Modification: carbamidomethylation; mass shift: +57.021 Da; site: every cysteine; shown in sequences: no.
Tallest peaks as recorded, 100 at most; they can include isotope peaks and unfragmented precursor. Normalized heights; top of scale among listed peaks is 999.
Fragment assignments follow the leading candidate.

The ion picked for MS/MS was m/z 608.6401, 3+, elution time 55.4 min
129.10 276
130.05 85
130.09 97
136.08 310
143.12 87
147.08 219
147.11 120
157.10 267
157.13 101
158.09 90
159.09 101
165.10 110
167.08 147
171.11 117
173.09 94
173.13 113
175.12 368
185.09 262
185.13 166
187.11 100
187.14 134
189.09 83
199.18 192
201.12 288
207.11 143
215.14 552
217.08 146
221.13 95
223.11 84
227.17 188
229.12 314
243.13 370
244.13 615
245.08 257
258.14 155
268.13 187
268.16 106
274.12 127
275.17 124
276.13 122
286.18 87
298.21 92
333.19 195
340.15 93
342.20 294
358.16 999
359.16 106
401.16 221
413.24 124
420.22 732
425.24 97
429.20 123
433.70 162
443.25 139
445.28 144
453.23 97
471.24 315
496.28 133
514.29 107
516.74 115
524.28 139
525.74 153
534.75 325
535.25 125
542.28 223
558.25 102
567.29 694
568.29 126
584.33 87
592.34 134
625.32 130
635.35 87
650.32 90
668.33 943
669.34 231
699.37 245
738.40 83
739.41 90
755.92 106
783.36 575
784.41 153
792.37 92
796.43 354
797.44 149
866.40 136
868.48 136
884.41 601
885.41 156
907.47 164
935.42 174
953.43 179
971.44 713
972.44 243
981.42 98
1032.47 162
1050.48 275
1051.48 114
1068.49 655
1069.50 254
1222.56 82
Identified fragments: 157.10 -> internal PS-CO | 157.13 -> internal LA-CO | 158.09 -> y1-NH3 | 167.08 -> internal PS-H2O | 173.09 -> internal AT | 175.12 -> y1 | 185.09 -> internal PS | 185.13 -> internal LA | 189.09 -> internal ST | 199.18 -> internal LL-CO | 201.12 -> internal DL-CO | 215.14 -> a2 | 217.08 -> internal TD | 227.17 -> internal LL | 229.12 -> internal DL | 243.13 -> b2 | 245.08 -> internal ED | 268.16 -> internal LAT-H2O | 286.18 -> internal LAT | 298.21 -> internal LLA | 333.19 -> y3 | 340.15 -> b3-H2O | 342.20 -> internal DLL | 358.16 -> b3 | 359.16 -> b3 M+1 | 401.16 -> internal PSTD | 413.24 -> internal DLLA | 420.22 -> y4 | 433.70 -> y8-H2O++ | 443.25 -> a4 | 453.23 -> b4-H2O | 471.24 -> b4 | 525.74 -> y10-H2O++ | 534.75 -> y10++ | 535.25 -> y10++ M+1 | 567.29 -> y5 | 568.29 -> y5 M+1 | 584.33 -> b5 | 650.32 -> y6-H2O | 668.33 -> y6 | 669.34 -> y6 M+1 | 738.40 -> b7-H2O | 783.36 -> y7 | 866.40 -> y8-H2O | 884.41 -> y8 | 885.41 -> y8 M+1 | 953.43 -> y9-H2O | 971.44 -> y9 | 972.44 -> y9 M+1 | 1050.48 -> y10-H2O | 1051.48 -> y10-H2O M+1 | 1068.49 -> y10 | 1069.50 -> y10 M+1 | 1222.56 -> y12-H2O
Peptide: IEDLLATPSTDTFSSAR, probability 99%
PTMs: none; Molecular formula: C78H126N20O30; Calculated mass: 1822.8949 Da; Mass error: +2.0 ppm; Intensity explained: 67%; Source protein: Uncharacterized protein (PTTT1_LOCUS39312, A0A8J9TIT4); Location: 10-26; Species: Phaeodactylum tricornutum; Precursor neutral mass: 1822.898 Da; Residues whose order the peaks leave open: I1-E2, A6-T7, S15-A16

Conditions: This one is from Phaeodactylum tricornutum. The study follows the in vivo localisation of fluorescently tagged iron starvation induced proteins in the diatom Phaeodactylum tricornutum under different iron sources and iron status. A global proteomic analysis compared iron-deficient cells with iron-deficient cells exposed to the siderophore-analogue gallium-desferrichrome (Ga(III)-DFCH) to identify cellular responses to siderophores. Sample conditions: material: cells. The digest was prepared with trypsin. Instrument of acquisition: Q Exactive Plus.